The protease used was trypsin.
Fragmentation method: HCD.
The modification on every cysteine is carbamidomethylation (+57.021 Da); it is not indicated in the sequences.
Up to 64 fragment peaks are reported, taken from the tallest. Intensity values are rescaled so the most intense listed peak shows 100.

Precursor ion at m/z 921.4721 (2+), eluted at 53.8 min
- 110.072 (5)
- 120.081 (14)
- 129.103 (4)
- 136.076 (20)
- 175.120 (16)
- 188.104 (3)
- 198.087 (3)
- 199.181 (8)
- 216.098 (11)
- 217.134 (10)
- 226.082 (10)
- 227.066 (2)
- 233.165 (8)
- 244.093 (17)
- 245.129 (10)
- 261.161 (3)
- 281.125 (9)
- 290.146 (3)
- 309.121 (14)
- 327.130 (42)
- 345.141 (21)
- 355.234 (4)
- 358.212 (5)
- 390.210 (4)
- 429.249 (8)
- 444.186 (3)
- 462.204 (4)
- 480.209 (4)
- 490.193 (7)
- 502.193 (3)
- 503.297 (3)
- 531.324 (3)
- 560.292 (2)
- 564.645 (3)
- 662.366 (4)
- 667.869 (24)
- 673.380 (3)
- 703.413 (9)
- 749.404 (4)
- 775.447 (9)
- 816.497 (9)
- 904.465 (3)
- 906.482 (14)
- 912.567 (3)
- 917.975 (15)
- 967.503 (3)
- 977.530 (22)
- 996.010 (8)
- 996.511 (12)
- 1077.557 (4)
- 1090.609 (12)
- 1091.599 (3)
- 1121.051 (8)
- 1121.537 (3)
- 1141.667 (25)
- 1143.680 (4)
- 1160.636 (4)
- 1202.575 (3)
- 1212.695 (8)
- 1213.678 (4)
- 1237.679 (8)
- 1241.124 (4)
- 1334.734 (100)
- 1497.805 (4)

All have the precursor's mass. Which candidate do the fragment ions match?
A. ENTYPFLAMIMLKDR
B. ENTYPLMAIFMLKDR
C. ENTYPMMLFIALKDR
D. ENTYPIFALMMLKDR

Candidate A.

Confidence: 99%
Fragment matches:
y11	1334.734
b3-H2O	327.130
y11++	667.869
y8	977.530
b3	345.141
imm Y	136.076
b2	244.093
y1	175.120
imm F	120.081
y7	906.482
y9	1090.609
a2	216.098
internal PF-CO	217.134
internal PF	245.129
b2-H2O	226.082
y6	775.447
internal PFLA	429.249
internal FL-CO	233.165
y10	1237.679
b4-H2O	490.193
internal PFL	358.212
y12++	749.404
y5	662.366
y12	1497.805
internal PFLAMI	673.380
y2	290.146
internal FL	261.161
y4	531.324
internal PFLAM	560.292
b2-NH3	227.066